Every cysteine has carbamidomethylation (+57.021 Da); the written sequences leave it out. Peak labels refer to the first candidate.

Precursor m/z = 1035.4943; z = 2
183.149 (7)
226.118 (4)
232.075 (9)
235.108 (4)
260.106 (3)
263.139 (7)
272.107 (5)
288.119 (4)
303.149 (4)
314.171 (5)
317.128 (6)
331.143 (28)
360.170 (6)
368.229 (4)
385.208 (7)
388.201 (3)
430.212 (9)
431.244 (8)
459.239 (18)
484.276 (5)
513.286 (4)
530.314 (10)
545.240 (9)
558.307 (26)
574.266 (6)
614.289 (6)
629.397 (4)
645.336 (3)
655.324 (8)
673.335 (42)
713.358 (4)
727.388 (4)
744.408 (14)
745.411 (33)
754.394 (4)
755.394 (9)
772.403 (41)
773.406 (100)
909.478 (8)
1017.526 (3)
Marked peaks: 614.289 [y6]; 713.358 [y7 +V]; 909.478 [y9 +PV]; 260.106 [b2 +VC]; 317.128 [b3 +G]; 430.212 [b4 +I]; 574.266 [b6 +SG]
Putative peptide: VCGISGELTEDPVVSQVSGH
Reliability: 0.90
Precursor error: +0.2 ppm
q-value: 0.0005
Organism: Caenorhabditis elegans
Observed mass: 2068.974 Da
Termini: one end was not made by the enzyme
Stretches of unproven order: V1-C2, S5-G6, E7-D11, P12-V13, S15-H20

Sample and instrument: The biological material was derived from Caenorhabditis elegans. The sample: strain: syp-4::ha(ie29); gfp::cosa-1(meIs8); genotype: HA-tagged SYP-4, GFP-tagged COSA-1; material: meiotic nuclei from germline; time: young adult (48 hours after L1); medium: peptone-enriched nematode growth medium with E. coli OP50; treatment: bait: anti-HA antibody (SYP-4::HA); extract: anti-HA immunoprecipitation, in-gel digestion. The enzyme used for digestion was chymotrypsin.